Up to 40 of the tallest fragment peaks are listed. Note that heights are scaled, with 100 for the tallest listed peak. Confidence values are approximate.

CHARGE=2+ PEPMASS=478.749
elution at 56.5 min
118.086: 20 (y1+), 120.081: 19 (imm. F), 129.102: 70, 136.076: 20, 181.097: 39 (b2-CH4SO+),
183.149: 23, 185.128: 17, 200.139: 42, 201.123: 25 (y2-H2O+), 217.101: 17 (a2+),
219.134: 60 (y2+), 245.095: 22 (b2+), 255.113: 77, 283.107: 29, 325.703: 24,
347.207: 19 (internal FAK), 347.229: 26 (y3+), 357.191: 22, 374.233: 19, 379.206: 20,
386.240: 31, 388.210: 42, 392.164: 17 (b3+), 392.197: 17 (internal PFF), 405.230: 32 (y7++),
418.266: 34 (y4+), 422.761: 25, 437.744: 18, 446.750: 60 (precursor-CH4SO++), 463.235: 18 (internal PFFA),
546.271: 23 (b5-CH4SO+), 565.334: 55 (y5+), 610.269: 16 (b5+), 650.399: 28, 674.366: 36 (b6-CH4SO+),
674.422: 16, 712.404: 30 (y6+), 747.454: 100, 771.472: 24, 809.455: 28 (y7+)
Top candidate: M(ox)PFFAKTV, probability 99%
Mods: oxidation on M1 | Molecular formula: C46H69N9O11S | Theoretical neutral mass: 955.4837 Da | Share of listed intensity explained: 49% | Cleavages seen: 7 of 7 | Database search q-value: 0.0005 | Protein match: RNA polymerase-associated protein RTF1 homolog (RTF1, Q92541) | Neutral mass: 955.483 Da | Order taken from the database: none

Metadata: The sample was prepared from Homo sapiens. Conditions of this sample: extract: HLA-I bound peptides (immunoprecipitation). Which protease was used? None; the peptides were measured undigested. The instrument was Orbitrap Fusion Lumos, and the fragmentation method was HCD.